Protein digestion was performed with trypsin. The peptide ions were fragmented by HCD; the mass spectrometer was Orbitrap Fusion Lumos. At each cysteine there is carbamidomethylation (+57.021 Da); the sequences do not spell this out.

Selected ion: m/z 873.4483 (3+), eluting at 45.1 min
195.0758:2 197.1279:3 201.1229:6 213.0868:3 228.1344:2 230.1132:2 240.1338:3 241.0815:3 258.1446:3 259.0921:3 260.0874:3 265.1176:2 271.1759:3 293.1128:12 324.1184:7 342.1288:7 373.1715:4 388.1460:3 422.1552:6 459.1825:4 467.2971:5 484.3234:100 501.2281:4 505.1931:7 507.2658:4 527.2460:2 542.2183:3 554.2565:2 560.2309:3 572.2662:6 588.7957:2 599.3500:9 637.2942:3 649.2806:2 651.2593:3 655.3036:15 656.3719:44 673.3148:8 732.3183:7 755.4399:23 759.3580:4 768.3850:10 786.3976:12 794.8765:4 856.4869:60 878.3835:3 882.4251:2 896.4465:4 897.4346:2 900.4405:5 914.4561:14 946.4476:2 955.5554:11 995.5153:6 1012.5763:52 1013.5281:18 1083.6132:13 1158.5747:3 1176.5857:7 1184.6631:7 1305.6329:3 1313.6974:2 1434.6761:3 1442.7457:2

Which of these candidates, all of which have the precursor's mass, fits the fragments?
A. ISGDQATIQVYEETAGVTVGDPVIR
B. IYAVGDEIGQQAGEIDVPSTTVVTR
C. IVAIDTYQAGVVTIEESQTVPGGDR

Answer: A

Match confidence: 99%
Peak labels: int(PV) = 197.1279 | b2 = 201.1229 | int(DP) = 213.0868 | int(QV) = 228.1344 | int(TAG) = 230.1132 | b3-H2O = 240.1338 | int(EE-H2O) = 241.0815 | b3 = 258.1446 | int(EE) = 259.0921 | int(SGD) = 260.0874 | int(YE-CO) = 265.1176 | y2-NH3 = 271.1759 | int(YE) = 293.1128 | b4 = 373.1715 | int(SGDQ) = 388.1460 | int(YEE) = 422.1552 | y4-NH3 = 467.2971 | y4 = 484.3234 | b5 = 501.2281 | b6-H2O = 554.2565 | b6 = 572.2662 | y5 = 599.3500 | b7-H2O = 655.3036 | y6 = 656.3719 | b7 = 673.3148 | y7 = 755.4399 | b8-H2O = 768.3850 | b8 = 786.3976 | y8 = 856.4869 | b9-H2O = 896.4465 | b9-NH3 = 897.4346 | b9 = 914.4561 | y9 = 955.5554 | b10-H2O = 995.5153 | y10 = 1012.5763 | b10 = 1013.5281 | y11 = 1083.6132 | b11-H2O = 1158.5747 | b11 = 1176.5857 | y12 = 1184.6631 | b12 = 1305.6329 | y13 = 1313.6974 | b13 = 1434.6761 | y14 = 1442.7457